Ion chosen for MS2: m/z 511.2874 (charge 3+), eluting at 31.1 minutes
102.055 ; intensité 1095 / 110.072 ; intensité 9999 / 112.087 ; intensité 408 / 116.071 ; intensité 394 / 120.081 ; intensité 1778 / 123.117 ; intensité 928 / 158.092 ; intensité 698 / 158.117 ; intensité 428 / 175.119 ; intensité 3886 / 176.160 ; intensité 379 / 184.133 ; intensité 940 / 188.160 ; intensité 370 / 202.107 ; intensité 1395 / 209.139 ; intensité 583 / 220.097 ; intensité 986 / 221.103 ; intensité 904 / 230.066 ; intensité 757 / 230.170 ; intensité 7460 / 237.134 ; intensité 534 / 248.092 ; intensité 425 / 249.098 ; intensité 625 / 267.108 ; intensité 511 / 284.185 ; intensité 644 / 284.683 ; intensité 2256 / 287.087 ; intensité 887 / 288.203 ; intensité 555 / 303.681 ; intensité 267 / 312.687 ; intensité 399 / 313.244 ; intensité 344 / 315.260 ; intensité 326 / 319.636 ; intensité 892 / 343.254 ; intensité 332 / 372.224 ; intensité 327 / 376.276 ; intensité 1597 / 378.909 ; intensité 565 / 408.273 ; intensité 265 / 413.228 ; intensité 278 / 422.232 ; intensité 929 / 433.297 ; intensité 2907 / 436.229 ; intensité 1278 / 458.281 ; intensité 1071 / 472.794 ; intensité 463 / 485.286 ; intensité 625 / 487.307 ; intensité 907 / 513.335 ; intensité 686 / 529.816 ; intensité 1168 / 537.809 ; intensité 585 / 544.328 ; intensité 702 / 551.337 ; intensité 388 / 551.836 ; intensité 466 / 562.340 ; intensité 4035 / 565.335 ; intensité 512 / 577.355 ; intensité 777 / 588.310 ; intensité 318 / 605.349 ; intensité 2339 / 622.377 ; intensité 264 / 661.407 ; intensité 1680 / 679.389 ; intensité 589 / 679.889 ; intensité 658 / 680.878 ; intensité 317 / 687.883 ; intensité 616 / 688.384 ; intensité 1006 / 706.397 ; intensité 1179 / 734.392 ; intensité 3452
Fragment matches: y1 +K[TMT6plex] at 376.276, y2 +G at 433.297, y3 +E at 562.340, y4 +V at 661.407, b2 +[TMT6plex]-FK[Succinyl] at 605.349, b3 +E at 734.392, b4(2+) +H at 436.229, y3-H2O at 544.328, a2 at 577.355, a3 at 706.397, int. HV-CO at 209.139, int. HV at 237.134, int. EH-H2O at 249.098, int. EH at 267.108, E immonium at 102.055, H immonium at 110.072, F immonium at 120.081, intact tag at 230.170
Call: [TMT6plex]-FK[Succinyl]EHVEGK[TMT6plex] - strong, 90%
Elemental formula: C64[13C]8H112N14[15N]2O20
Monoisotopic mass: 1530.8448 Da
Precursor mass error: -2.9 ppm
Explained intensity: 56%
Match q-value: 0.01

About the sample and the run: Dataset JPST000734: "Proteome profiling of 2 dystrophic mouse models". Species sampled: Mus musculus. Sample conditions: strain: C57BL/6 background; material: tibialis anterior muscle; health: mixed: healthy and Duchenne muscular dystrophy models; multiplexed genotypes: wild type, mdx, mdx52 (3 mice each); fraction: IEF fraction 63. The proteins were cleaved with trypsin. Instrument and fragmentation method: Q Exactive, HCD.